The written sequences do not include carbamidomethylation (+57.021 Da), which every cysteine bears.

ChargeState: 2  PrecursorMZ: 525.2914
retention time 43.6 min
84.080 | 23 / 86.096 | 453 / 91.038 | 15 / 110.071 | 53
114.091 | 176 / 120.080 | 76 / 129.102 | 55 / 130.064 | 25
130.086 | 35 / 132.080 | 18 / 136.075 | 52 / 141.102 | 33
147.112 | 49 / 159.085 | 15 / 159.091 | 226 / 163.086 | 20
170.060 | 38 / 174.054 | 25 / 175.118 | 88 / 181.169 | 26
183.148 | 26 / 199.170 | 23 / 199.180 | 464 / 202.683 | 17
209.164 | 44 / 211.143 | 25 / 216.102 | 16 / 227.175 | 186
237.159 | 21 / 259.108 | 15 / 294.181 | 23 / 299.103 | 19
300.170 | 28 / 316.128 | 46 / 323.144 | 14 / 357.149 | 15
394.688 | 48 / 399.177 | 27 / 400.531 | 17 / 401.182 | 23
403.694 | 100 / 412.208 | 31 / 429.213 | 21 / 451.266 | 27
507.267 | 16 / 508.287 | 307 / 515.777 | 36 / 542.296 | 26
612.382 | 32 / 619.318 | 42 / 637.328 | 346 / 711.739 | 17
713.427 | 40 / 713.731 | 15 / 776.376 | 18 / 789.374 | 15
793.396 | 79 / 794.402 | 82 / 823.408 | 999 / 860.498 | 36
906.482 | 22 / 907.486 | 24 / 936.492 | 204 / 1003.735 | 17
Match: ILWEGYIR, 99%
PTMs: none; Elemental formula: C51H76N12O12; Monoisotopic mass: 1048.5706 Da; Mass error: -2.2 ppm; Cleavages seen: 6 of 7; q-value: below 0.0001; Stretches of unproven order: Y6-I7
Identified fragments:
84.080 | 23 unknown / 86.096 | 453 imm. L/I / 91.038 | 15 unknown / 110.071 | 53 unknown
114.091 | 176 unknown / 120.080 | 76 unknown / 129.102 | 55 unknown / 130.064 | 25 unknown
130.086 | 35 unknown / 132.080 | 18 unknown / 136.075 | 52 imm. Y / 141.102 | 33 unknown
147.112 | 49 unknown / 159.085 | 15 unknown / 159.091 | 226 imm. W / 163.086 | 20 unknown
170.060 | 38 unknown / 174.054 | 25 unknown / 175.118 | 88 y1 / 181.169 | 26 unknown
183.148 | 26 unknown / 199.170 | 23 unknown / 199.180 | 464 a2 / 202.683 | 17 unknown
209.164 | 44 b2-H2O / 211.143 | 25 unknown / 216.102 | 16 unknown / 227.175 | 186 b2
237.159 | 21 unknown / 259.108 | 15 unknown / 294.181 | 23 unknown / 299.103 | 19 unknown
300.170 | 28 int(LW) / 316.128 | 46 int(WE) / 323.144 | 14 unknown / 357.149 | 15 unknown
394.688 | 48 unknown / 399.177 | 27 unknown / 400.531 | 17 unknown / 401.182 | 23 unknown
403.694 | 100 y6-NH3 2+ / 412.208 | 31 y6 2+ / 429.213 | 21 int(LWE) / 451.266 | 27 y3
507.267 | 16 unknown / 508.287 | 307 y4 / 515.777 | 36 unknown / 542.296 | 26 b4
612.382 | 32 unknown / 619.318 | 42 y5-H2O / 637.328 | 346 y5 / 711.739 | 17 unknown
713.427 | 40 unknown / 713.731 | 15 unknown / 776.376 | 18 unknown / 789.374 | 15 unknown
793.396 | 79 unknown / 794.402 | 82 unknown / 823.408 | 999 y6 / 860.498 | 36 unknown
906.482 | 22 unknown / 907.486 | 24 unknown / 936.492 | 204 y7 / 1003.735 | 17 unknown

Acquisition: The sample analysed here came from Prevotella intermedia ATCC 25611 = DSM 20706. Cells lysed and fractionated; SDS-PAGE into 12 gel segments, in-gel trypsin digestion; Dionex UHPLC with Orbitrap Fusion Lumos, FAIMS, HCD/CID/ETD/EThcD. Sample conditions: strain: ATCC 25611. Cleavage enzyme: trypsin. The peptides were measured on Orbitrap Fusion Lumos.